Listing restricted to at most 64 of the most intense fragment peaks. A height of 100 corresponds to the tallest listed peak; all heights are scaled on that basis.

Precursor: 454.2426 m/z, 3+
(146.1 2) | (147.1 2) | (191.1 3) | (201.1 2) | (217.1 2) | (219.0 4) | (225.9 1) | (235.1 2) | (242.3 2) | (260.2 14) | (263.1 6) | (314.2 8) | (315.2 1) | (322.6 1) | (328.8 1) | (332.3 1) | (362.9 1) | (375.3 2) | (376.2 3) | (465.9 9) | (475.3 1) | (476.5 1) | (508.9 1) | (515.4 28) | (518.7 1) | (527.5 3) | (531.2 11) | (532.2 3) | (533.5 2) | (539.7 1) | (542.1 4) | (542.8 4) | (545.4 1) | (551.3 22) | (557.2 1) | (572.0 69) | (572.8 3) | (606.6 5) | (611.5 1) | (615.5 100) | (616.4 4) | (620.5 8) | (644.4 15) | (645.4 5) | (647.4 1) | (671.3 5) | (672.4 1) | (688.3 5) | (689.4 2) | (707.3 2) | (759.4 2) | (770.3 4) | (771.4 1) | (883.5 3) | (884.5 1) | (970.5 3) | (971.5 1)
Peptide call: MSLVNKPSEDIK (confidence 99%)
PTMs: none
Elemental formula: C58H101N15O20S
Calculated mass: 1359.7068 Da
Mass error: -0.6 ppm
Matched intensity: 69%
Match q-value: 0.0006
Source protein: Beta sliding clamp (B9G79_00140, A0A1Z3N3P9)
Residues: 177-188
Protein's organism: Bdellovibrio bacteriovorus
Precursor neutral mass: 1359.706 Da
Residues whose order the peaks leave open: N5-K6, S8-D10, I11-K12
Assignments: 260.2 is y2 +IK | 688.3 is y6 | 465.9 is y8^2 +NK | 515.4 is y9^2 +V | 572.0 is y10^2 +L | 615.5 is y11^2 +S | 219.0 is b2 +MS | 770.3 is b7 | 551.3 is b10^2 +SED | 671.3 is y6-NH3 | 314.2 is b3-H2O | 191.1 is a2 | 672.4 is y6-NH3+i | 689.4 is y6+i | 771.4 is b7+i

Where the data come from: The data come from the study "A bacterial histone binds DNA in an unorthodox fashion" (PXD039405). Experimental condition: organism: Bdellovibrio bacteriovorus; material: cells; extract: sucrose gradient top fraction (soluble cytosolic proteins); method: LTQ Orbitrap Velos, CID, 120 min stepped gradient. Protein digestion was performed with trypsin. Fragmentation: CID. Fragment tolerance: 0.5 m/z.